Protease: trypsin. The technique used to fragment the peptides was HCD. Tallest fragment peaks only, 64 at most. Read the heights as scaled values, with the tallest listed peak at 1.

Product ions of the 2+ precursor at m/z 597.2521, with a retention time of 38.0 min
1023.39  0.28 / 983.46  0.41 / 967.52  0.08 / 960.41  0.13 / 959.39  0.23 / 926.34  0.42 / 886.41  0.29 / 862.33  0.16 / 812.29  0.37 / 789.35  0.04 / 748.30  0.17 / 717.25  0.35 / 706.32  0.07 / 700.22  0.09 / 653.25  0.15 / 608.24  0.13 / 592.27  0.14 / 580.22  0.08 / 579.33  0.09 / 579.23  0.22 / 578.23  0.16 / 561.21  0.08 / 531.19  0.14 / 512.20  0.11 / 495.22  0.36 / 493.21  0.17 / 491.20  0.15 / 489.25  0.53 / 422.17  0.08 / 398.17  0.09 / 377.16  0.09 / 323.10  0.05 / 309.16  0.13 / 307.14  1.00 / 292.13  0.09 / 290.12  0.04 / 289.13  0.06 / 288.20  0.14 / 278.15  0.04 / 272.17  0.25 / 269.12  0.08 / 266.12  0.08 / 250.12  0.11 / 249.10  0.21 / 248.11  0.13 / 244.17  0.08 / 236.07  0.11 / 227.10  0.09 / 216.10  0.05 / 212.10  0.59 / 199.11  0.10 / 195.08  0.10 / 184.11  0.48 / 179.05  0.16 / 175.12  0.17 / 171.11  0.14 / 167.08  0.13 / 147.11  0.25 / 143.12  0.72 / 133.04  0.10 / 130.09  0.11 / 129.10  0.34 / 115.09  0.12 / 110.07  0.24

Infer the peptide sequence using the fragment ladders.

In neutral form, the 2+ precursor at m/z 597.2521 has a mass of 1192.490 Da.

Beginning at water plus a proton (19.018), read the y ions from the C-terminus:
y1 147.11: +128.09 = K
y2 307.14: +160.03 = C(+57.02)
y3 422.17: +115.03 = D
y4 493.21: +71.04 = A
y5 608.24: +115.03 = D
y7 812.29: +204.05 = a mass that would fit G + M(+15.99)
y8 926.34: +114.05 = N
y9 1023.39: +97.05 = P
The gap from the last y ion to the whole peptide (MH+) is 170.11, which corresponds to a mass that would fit A + V, or G + L/I

These steps get as far as [170.11 Da]PN[204.05 Da]DADC[+57.0215]K, leaving the gaps open.

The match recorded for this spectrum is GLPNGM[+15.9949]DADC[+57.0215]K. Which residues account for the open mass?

170.11: GL, 170.106 by calculation
204.05: GM[+15.9949], 204.057 by calculation
Whole peptide: calculated 1192.485 Da, measured 1192.490.

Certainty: 99%
Peak assignments:
147.11 → y1
307.14 → y2
422.17 → y3
493.21 → y4
608.24 → y5
812.29 → y7
926.34 → y8
1023.39 → y9
512.20 → y9++
171.11 → b2
129.10 → y1-H2O
130.09 → y1-NH3
290.12 → y2-NH3
748.30 → y7-CH4SO
862.33 → y8-CH4SO
959.39 → y9-CH4SO
143.12 → a2
269.12 → internal PNG
531.19 → internal PNGM[+15.9949]D
133.04 → imm C(cam)